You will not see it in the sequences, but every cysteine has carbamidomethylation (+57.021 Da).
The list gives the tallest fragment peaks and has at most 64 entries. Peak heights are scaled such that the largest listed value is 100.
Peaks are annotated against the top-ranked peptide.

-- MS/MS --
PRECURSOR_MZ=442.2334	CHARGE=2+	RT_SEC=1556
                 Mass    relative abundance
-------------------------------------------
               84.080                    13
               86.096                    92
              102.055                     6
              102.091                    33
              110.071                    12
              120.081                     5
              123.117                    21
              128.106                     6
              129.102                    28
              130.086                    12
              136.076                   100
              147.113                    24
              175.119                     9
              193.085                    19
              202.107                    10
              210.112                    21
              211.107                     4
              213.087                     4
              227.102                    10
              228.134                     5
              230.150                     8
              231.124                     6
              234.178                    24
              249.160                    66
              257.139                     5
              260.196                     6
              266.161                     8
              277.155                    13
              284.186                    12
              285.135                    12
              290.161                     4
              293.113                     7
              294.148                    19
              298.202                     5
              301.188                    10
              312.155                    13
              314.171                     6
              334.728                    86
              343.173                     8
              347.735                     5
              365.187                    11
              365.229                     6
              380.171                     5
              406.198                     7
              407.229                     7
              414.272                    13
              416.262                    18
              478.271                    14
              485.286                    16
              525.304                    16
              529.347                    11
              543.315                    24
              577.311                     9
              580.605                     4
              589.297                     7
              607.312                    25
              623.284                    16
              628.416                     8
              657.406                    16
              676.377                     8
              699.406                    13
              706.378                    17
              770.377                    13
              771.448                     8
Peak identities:
y1 +K: 147.113
y2 +M[Oxidation]: 294.148
y3 +A: 365.187
y4 +L: 478.271
y5 +E: 607.312
y6 +Y: 770.377
b2 +LY: 277.155
b3 +E: 406.198
y1-18: 129.102
y1-17: 130.086
y2-64: 230.150
y3-64: 301.188
y4-64: 414.272
y4-17^2: 231.124
y5-64: 543.315
y5-18: 589.297
y6-64: 706.378
a2: 249.160
int ELA: 314.171
immonium K-17: 84.080
immonium L/I: 86.096
immonium E: 102.055
immonium Y: 136.076
Assignment: LYELAM[Oxidation]K
Probability: 0.99
PTMs: oxidation on M6
Molecular formula: C40H66N8O12S
Monoisotopic mass: 882.4521 Da
Matched intensity: 51%
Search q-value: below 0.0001
Observed mass: 882.452 Da
Order taken from the database: none

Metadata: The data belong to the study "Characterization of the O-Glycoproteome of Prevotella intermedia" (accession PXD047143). Organism of origin: Prevotella intermedia ATCC 25611 = DSM 20706. Proteolysis was carried out with trypsin. The mass spectrometer used for acquisition was Orbitrap Fusion Lumos.